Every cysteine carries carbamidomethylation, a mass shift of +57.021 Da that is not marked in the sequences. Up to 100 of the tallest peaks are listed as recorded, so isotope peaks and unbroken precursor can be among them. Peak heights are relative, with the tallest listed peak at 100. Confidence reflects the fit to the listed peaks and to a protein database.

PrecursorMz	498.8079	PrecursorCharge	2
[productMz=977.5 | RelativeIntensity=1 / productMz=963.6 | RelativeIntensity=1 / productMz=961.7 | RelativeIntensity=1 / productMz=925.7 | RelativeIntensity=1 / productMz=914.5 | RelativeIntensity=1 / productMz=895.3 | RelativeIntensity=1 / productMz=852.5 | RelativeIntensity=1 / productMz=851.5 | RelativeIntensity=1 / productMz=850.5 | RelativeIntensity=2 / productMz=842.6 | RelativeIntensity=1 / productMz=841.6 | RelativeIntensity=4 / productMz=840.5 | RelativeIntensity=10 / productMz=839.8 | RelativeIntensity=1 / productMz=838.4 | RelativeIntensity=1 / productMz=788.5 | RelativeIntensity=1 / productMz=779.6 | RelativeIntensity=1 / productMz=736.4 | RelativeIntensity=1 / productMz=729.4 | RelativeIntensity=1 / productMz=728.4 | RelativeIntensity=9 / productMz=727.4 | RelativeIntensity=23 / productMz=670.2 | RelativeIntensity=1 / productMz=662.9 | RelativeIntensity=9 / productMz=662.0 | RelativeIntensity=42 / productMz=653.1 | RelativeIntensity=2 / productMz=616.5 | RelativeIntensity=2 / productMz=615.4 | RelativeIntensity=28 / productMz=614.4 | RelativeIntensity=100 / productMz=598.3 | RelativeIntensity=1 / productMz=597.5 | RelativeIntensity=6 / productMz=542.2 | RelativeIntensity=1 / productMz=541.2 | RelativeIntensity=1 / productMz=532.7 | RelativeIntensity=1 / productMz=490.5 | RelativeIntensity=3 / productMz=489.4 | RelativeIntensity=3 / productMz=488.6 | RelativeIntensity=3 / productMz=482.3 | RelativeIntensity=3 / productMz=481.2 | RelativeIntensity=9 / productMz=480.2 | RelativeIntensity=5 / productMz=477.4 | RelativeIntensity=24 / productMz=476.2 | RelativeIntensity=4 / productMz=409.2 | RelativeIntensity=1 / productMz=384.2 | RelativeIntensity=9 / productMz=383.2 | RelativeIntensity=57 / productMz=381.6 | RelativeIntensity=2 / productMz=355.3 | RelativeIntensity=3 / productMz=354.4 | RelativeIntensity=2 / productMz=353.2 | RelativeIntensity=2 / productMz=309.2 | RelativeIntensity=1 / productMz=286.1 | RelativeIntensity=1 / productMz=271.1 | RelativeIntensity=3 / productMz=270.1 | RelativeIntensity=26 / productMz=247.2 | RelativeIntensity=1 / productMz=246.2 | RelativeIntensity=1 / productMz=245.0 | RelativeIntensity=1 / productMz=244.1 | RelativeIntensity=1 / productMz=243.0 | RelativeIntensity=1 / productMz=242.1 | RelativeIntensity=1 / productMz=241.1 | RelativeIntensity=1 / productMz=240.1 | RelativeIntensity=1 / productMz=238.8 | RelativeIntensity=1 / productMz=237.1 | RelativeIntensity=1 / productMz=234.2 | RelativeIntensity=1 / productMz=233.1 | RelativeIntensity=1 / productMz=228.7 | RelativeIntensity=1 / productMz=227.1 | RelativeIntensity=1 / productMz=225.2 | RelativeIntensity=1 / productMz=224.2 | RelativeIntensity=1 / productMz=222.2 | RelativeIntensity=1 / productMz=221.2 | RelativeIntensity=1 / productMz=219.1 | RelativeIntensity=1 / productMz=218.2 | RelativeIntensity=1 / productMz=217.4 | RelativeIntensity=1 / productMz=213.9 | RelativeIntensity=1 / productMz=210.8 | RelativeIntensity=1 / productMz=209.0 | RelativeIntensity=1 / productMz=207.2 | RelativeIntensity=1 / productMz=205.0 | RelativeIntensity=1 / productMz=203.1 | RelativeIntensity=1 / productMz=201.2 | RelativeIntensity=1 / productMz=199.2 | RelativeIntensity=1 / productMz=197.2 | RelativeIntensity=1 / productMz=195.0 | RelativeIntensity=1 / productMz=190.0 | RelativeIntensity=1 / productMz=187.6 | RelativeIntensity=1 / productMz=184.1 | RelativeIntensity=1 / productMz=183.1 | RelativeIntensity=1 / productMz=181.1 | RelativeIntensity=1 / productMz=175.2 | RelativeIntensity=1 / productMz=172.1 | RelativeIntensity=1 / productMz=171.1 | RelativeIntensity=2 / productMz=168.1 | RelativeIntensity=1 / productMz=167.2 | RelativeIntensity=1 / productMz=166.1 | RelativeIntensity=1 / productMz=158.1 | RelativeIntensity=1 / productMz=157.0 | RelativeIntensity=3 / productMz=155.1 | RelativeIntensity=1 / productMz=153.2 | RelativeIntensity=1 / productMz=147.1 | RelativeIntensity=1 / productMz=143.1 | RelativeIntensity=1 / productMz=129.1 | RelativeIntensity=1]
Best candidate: [+43.0058]-IIIPEIQK
Estimated confidence: 90%
Mods: carbamylation on the N-terminus
Theoretical neutral mass: 995.6015 Da
Explained intensity: 65%
Order taken from the database: E5-Q7
Ions assigned:
mz,ion
157.0,b1
270.1,b2
383.2,b3
384.2,b3 M+1
480.2,b4
614.4,y5
615.4,y5 M+1
727.4,y6
728.4,y6 M+1
840.5,y7
841.6,y7 M+1
850.5,b7
851.5,b7 M+1

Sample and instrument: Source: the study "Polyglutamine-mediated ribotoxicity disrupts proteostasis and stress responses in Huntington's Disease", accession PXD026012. The study's record names Homo sapiens and Mus musculus. For digestion, trypsin was used. Fragment m/z values are accurate only to about 0.5.